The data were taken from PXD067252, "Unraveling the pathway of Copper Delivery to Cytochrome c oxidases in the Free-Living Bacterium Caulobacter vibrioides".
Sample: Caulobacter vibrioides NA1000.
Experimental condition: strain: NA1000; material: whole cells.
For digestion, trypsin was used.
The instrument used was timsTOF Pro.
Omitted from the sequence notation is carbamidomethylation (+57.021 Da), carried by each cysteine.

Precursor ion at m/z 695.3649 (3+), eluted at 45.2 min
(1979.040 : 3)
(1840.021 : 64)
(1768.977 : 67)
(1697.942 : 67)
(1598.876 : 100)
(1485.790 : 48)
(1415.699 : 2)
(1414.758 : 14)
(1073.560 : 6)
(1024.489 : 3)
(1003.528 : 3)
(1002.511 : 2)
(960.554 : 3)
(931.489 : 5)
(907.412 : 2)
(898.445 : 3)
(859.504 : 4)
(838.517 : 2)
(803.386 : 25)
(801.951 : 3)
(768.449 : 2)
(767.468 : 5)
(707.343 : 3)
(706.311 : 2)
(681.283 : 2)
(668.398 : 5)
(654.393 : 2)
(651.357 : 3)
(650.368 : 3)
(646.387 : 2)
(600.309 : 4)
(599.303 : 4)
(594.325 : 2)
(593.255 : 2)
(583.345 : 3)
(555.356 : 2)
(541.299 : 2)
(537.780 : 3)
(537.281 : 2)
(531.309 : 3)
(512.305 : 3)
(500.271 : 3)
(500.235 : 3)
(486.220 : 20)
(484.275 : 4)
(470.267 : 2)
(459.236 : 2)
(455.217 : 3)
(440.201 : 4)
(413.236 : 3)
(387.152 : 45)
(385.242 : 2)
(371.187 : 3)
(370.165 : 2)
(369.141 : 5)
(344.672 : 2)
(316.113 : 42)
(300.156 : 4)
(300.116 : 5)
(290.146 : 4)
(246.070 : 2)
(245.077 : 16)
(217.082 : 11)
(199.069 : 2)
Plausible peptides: {"DEAAVIADLLAAKPLSSEDR": "99%"}
Mods: none
Formula: C89H150N24O33
Precursor mass error: -3.3 ppm
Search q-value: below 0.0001
Order not shown by the fragments: D1-E2, P14-L15, S16-E18, D19-R20
Matched peaks:
| m/z | ion |
|---|---|
| 217.082 | a2 |
| 245.077 | b2 |
| 290.146 | y2 |
| 300.156 | int IAD |
| 316.113 | b3 |
| 344.672 | y6-18^2 |
| 369.141 | b4-18 |
| 387.152 | b4 |
| 413.236 | int IADL |
| 486.220 | b5 |
| 537.281 | y10^2 |
| 593.255 | y5 |
| 599.303 | b6 |
| 650.368 | y12^2 |
| 803.386 | y7 |
| 898.445 | b9 |
| 931.489 | y8 |
| 1002.511 | y9 |
| 1073.560 | y10 |
| 1414.758 | y13 |
| 1485.790 | y14 |
| 1598.876 | y15 |
| 1697.942 | y16 |
| 1768.977 | y17 |
| 1840.021 | y18 |